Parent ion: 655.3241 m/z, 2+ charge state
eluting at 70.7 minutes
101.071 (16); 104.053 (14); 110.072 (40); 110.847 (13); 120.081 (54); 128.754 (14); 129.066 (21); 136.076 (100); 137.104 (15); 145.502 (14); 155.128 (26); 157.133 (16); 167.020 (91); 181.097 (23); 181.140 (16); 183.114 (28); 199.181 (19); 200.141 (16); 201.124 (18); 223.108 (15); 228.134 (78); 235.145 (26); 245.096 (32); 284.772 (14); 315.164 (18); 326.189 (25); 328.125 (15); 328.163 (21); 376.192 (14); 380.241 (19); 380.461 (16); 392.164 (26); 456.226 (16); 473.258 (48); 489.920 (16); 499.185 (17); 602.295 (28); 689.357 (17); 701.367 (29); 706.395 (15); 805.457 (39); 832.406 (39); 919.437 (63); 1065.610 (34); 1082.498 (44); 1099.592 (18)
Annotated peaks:
- 136.076: Y immonium
- 228.134: b3
- 919.437: y8
- 120.081: F immonium
- 473.258: y4
- 1082.498: y9
- 832.406: y7
- 701.367: y6
- 602.295: y5
- 155.128: y1
- 326.189: y3
- 129.066: b2
- 101.071: a2
- 456.226: y4-NH3
- 200.141: a3
- 104.053: M immonium
Rank 1: GAVYSMVEFNGK(+8) (prob. 99%)
Modified residues: a heavy SILAC label on K12 | Molecular formula: C52[13C]6H88N12[15N]2O18S | Error: +5.6 ppm | Matched intensity: 48% | Backbone bonds with an ion: 9 of 11 | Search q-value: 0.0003 | From protein: DNA damage-binding protein 1 (DDB1, Q16531) | Residues: 868-879 | Residues the ladder does not order: G1-A2, N10-G11

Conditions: Species of origin: Homo sapiens. Conditions of this sample: strain: SNU-1; material: cells; health: stomach cancer; fraction: fraction 7. Enzymatic digestion was performed using trypsin. Instrument: Q Exactive, HCD.